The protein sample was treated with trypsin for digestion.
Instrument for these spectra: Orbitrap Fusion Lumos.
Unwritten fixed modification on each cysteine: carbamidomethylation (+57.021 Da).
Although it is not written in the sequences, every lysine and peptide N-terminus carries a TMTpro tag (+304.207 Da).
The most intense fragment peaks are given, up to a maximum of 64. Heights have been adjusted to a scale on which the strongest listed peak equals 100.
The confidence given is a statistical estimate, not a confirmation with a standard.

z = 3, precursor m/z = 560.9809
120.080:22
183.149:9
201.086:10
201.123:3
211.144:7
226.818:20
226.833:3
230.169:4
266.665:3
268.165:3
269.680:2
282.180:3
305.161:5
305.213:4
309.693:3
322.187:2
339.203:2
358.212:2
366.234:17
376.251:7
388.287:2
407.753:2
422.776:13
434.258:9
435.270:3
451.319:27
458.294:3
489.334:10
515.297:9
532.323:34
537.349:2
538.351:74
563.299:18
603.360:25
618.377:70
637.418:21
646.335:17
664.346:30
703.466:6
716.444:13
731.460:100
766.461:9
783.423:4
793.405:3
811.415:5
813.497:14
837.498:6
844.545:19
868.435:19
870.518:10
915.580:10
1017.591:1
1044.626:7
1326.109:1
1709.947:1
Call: EETFGPLAPLFR
Reliability: secure
Not ruled out: none close
PTMs: only the fixed ones
Elemental formula: C73[13C]7H122N16[15N]2O21
Calculated mass: 1679.9207 Da
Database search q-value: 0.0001
Precursor neutral mass: 1679.921 Da
Order not shown by the fragments: F11-R12
Interpreted peaks: 120.080 immonium F, 266.665 y4²⁺, 268.165 int GPL, 282.180 int PLA, 305.161 y2-NH3, 305.213 cleaved tag, 322.187 y2, 339.203 int GPLA, 358.212 int PLF, 434.258 b1, 435.270 y3, 515.297 y4-NH3, 532.323 y4, 563.299 b2, 603.360 y5, 646.335 b3-H2O, 664.346 b3, 716.444 y6, 783.423 a4, 793.405 b4-H2O, 811.415 b4, 813.497 y7, 868.435 b5, 870.518 y8, 1017.591 y9